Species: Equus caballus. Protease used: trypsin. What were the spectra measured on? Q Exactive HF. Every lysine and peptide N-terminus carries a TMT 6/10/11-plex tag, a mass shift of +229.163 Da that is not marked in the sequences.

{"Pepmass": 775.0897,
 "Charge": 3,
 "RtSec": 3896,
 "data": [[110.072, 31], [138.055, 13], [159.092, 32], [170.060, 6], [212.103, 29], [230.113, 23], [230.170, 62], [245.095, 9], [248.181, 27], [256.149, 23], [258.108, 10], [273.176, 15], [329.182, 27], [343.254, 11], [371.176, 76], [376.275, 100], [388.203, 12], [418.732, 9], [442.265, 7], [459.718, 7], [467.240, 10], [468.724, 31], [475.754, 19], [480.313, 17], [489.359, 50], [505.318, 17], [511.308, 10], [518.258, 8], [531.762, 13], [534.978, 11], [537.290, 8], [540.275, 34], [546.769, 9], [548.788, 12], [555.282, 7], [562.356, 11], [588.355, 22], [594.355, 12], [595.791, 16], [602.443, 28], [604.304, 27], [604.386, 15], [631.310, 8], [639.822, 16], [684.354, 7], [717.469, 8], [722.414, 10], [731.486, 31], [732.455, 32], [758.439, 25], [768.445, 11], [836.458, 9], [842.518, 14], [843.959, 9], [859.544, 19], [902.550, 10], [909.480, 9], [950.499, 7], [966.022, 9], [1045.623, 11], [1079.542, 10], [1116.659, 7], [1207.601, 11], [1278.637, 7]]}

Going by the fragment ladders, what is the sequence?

Taking the precursor at m/z 775.0897 with its charge of 3+, we get a neutral mass of 2322.247 Da.

Start at 19.018 (water plus a proton) and follow the y series from the C-terminus:
y1 376.275: +357.257 = K(+229.16)
y2 489.359: +113.084 = L/I
y3 602.443: +113.084 = L/I
y4 731.486: +129.043 = E
y5 859.544: +128.058 = Q
y6 1045.623: +186.079 = W
y7 1116.659: +71.036 = A
Spacing between the final y ion and MH+: 1206.60 = an unassigned stretch

b series from the N-terminal end, starting value H+ (1.007):
b1 343.254: +342.247 = L/I with the terminal +229.16
b2 480.313: +137.059 = H
b3 594.355: +114.042 = N
b4 722.414: +128.059 = Q
b5 836.458: +114.044 = N
b6 950.499: +114.041 = N
b7 1079.542: +129.043 = E
b8 1207.601: +128.059 = Q
b9 1278.637: +71.036 = A

The spectrum is assigned to IHNQNNEQAWQEILK, calculated mass 2322.249 Da. Telling L from I takes more than these masses.

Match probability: 0.99
Ion assignments: 110.072 is immonium H; 159.092 is immonium W; 230.113 is internal EQ-CO; 230.170 is intact tag; 258.108 is internal EQ; 343.254 is b1; 376.275 is y1; 418.732 is b5++; 467.240 is b6-NH3++; 475.754 is b6++; 480.313 is b2; 489.359 is y2; 531.762 is b7-NH3++; 540.275 is b7++; 594.355 is b3; 595.791 is b8-NH3++; 602.443 is y3; 604.304 is b8++; 631.310 is b9-NH3++; 639.822 is b9++; 722.414 is b4; 731.486 is y4; 836.458 is b5; 842.518 is y5-NH3; 859.544 is y5; 950.499 is b6; 1045.623 is y6; 1079.542 is b7; 1116.659 is y7; 1207.601 is b8; 1278.637 is b9